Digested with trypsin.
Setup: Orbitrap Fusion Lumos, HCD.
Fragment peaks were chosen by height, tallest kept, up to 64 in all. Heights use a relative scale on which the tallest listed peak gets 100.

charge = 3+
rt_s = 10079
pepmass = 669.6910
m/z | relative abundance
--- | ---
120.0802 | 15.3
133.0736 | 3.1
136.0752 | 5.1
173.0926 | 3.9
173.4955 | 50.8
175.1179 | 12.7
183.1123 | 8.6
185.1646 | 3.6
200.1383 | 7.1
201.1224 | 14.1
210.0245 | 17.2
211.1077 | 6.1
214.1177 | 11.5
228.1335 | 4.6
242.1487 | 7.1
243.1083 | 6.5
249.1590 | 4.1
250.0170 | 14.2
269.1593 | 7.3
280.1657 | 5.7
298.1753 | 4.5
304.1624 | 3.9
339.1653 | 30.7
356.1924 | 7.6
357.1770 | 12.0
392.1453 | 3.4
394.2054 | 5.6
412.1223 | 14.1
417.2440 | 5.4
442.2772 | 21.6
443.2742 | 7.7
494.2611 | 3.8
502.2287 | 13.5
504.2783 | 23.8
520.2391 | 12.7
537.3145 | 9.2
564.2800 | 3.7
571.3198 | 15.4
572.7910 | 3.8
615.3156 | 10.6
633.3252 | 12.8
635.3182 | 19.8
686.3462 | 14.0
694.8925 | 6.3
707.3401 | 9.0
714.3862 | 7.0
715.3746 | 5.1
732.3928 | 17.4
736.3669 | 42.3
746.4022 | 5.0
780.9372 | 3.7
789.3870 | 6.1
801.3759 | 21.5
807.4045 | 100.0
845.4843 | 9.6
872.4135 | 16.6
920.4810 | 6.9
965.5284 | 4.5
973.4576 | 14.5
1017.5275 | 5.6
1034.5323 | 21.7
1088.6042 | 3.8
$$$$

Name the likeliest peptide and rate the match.
EVQYIVLQNIATMSIER [very high]

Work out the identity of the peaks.
175.1179 y1, 304.1624 y2, 417.2440 y3, 504.2783 y4, 635.3182 y5, 736.3669 y6, 807.4045 y7, 920.4810 y8, 1034.5323 y9, 357.1770 b3, 520.2391 b4, 633.3252 b5, 732.3928 b6, 845.4843 b7, 789.3870 y7-H2O, 572.7910 y10-H2O²⁺, 211.1077 b2-H2O, 339.1653 b3-H2O, 502.2287 b4-H2O, 615.3156 b5-H2O, 714.3862 b6-H2O, 201.1224 a2, 173.0926 AT internal, 200.1383 VQ-CO internal, 228.1335 VQ internal, 242.1487 LQ internal, 243.1083 QN internal, 356.1924 LQN internal, 136.0752 imm. Y
Likely co-fragmented peptide: VNPTVFFDITADDEPLGR (3+), giving 214.1177 b2, 442.2772 y4, 571.3198 y5, 686.3462 y6, 801.3759 y7, 872.4135 y8, 973.4576 y9